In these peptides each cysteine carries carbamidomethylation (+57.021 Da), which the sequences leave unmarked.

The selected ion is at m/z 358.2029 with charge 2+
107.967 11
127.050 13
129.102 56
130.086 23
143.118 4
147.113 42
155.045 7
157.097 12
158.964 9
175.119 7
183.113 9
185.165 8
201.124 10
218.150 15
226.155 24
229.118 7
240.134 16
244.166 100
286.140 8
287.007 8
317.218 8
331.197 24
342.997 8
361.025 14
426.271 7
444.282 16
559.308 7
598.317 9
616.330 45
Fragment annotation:
147.11,y1
244.17,y2
331.20,y3
444.28,y4
559.31,y5
616.33,y6
157.10,b2
130.09,y1-NH3
226.16,y2-H2O
426.27,y4-H2O
598.32,y6-H2O
129.10,a2
183.11,int. LS-H2O
201.12,int. LS
229.12,int. DL
286.14,int. GDL
Potential peptides: {"VGDLSPK": 0.99}
Mods: none
Formula: C31H54N8O11
Calculated mass: 714.3912 Da
Error: +0.1 ppm
Explained intensity: 76%
Bond coverage: 6 of 6
Order not fixed by the main ion series: none

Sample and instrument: Sampled organism(s): Rattus norvegicus. Conditions of this sample: method: nanoLC-MS/MS, data-dependent acquisition, label-free. enzyme=trypsin.